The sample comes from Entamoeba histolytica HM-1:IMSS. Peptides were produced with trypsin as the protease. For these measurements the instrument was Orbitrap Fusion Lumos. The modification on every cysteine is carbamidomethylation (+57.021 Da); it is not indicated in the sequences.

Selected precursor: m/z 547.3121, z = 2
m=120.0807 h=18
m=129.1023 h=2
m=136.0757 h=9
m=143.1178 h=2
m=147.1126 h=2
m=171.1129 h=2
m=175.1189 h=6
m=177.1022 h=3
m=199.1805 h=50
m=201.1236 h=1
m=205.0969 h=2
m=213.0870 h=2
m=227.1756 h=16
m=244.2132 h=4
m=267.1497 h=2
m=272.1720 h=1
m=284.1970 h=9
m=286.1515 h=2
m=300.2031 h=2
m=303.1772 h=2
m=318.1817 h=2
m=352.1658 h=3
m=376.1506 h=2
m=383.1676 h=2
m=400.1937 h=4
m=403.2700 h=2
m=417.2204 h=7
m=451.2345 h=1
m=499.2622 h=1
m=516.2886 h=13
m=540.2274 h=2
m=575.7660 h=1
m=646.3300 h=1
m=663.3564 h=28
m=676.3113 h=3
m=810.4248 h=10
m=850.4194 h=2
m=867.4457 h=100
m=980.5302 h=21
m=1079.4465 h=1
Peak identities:
120.0807 imm F
143.1178 int. LG-CO
171.1129 int. LG
175.1189 y1
177.1022 int. GF-CO
199.1805 a2
205.0969 int. GF
227.1756 b2
284.1970 b3
286.1515 y2-NH3
303.1772 y2
318.1817 int. LGF
352.1658 int. GFF
400.1937 y3-NH3
417.2204 y3
451.2345 int. GFFV
499.2622 y4-NH3
516.2886 y4
646.3300 y5-NH3
663.3564 y5
810.4248 y6
850.4194 y7-NH3
867.4457 y7
980.5302 y8
Suggested sequence: ILGFFVNQR, 99%
Mods: none
Elemental formula: C52H80N14O12
Theoretical neutral mass: 1092.6080 Da
Explained intensity: 89%
Backbone bonds with an ion: 8 of 8
Precursor neutral mass: 1092.610 Da
Order taken from the database: none